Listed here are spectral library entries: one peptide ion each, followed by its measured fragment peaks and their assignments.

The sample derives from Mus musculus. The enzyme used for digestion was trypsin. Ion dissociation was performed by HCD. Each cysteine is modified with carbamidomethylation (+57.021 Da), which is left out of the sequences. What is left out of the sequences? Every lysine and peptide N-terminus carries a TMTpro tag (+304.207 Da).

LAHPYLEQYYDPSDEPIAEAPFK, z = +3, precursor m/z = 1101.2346
695.4409|100 (y3),
626.3950|44 (b3),
766.4790|34 (y4),
1697.8518|33 (b11),
849.4295|29 (b11(2+)),
628.8523|22 (b8(2+)),
1176.6959|22 (y8),
966.5592|21 (y6),
451.3207|20 (y1),
489.3363|16 (b2),
598.3967|15,
895.5220|15 (y5),
710.3837|13 (b9(2+)),
564.8231|12 (b7(2+)),
1604.8545|11 (y12),
183.1494|11 (int PI-28),
1063.5067|11 (b15(2+)),
429.1621|10 (int PSDE),
1128.6387|10 (b7),
418.2990|9 (b1),
443.7596|8 (b5(2+)),
886.5117|8 (b5),
998.9854|8 (b14(2+)),
1256.6987|8 (b8),
1419.7633|8 (b9),
999.5952|8 (b6),
1582.8287|8 (b10),
429.7619|7,
500.3018|7 (b6(2+)),
300.1194|7 (int DPS),
1072.4629|7,
211.1443|6 (int PI),
696.3872|6,
411.2242|6 (int EPIA),
573.3364|5,
136.0759|5 (Imm-Y),
313.7013|5 (b3(2+)),
282.1815|5 (int PIA),
791.9163|5 (b10(2+)),
261.1237|5 (int PY),
233.1287|4 (int PY-28),
526.2149|4 (int PSDEP),
348.2244|4 (y3(2+)),
482.2616|4 (int PIAEA),
694.4395|4,
614.8548|4,
1079.6434|4 (y7),
877.5113|4 (y5-18),
1996.9666|3 (b14),
305.2147|3 (intact tag),
910.4164|3,
631.3092|3 (int PYLEQ),
1305.7408|3 (y9),
588.8521|3 (y8(2+)),
282.1088|3 (int DPS-18),
544.1896|3,
1112.0333|3 (b16(2+)),
858.5167|3 (a5),
503.2507|3 (int PYLE),
639.2985|3 (int PSDEPI),
230.1705|3,
802.9292|3 (y12(2+)),
1168.5750|3 (b17(2+)),
840.9189|3 (b11-17(2+))
Confidence in the match: 99%